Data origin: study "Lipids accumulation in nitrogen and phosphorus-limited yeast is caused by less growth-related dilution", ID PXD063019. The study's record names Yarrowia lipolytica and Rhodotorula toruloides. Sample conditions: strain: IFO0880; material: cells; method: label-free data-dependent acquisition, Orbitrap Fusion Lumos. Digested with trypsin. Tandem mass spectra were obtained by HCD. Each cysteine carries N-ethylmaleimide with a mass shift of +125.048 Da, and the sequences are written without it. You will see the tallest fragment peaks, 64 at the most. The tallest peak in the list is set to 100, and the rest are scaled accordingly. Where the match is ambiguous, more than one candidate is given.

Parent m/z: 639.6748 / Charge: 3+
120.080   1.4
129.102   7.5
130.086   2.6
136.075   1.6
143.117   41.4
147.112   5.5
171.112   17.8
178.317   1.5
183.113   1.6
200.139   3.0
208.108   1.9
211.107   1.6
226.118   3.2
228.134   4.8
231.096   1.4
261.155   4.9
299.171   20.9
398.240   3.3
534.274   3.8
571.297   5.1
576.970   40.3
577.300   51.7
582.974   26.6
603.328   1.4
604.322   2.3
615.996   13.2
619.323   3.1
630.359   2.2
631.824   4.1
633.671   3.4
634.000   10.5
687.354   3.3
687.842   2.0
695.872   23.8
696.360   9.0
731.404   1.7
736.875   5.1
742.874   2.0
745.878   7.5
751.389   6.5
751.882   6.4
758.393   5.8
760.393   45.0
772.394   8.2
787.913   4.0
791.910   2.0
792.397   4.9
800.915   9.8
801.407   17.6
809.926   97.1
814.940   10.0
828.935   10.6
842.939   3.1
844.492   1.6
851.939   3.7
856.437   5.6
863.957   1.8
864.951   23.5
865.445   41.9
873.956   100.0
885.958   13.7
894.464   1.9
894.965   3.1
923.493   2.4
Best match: not identified